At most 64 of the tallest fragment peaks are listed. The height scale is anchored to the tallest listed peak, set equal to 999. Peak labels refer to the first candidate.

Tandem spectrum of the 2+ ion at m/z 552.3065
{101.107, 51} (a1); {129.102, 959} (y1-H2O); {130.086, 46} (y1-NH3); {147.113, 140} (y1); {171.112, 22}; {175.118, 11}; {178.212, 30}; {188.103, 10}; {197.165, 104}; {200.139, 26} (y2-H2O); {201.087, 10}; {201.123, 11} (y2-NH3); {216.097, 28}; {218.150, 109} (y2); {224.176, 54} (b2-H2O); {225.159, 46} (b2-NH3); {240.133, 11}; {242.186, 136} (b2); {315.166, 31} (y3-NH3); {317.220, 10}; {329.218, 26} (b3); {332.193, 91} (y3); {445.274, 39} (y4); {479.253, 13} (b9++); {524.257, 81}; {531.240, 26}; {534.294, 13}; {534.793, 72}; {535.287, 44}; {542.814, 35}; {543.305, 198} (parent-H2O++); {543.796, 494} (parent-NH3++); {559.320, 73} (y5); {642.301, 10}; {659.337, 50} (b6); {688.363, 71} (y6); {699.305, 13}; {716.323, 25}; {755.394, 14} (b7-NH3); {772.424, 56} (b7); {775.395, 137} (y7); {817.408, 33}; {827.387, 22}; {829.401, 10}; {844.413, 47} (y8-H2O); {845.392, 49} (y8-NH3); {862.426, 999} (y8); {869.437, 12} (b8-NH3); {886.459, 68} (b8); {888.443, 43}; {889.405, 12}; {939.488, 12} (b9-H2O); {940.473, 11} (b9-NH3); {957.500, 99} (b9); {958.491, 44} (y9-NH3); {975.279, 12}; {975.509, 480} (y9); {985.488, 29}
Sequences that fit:
1) KLSSENLNAK, probability 99%
Calculated mass: 1102.5982 Da
Mass error: +0.2 ppm
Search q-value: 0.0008
Measured neutral mass: 1102.598 Da
Residues the ladder does not order: none

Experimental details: Sample conditions: run type: standard; material: synthetic tryptic peptide pool. Instrument: Orbitrap Fusion ETD; fragmentation: HCD. These are synthetic peptides, not a digest.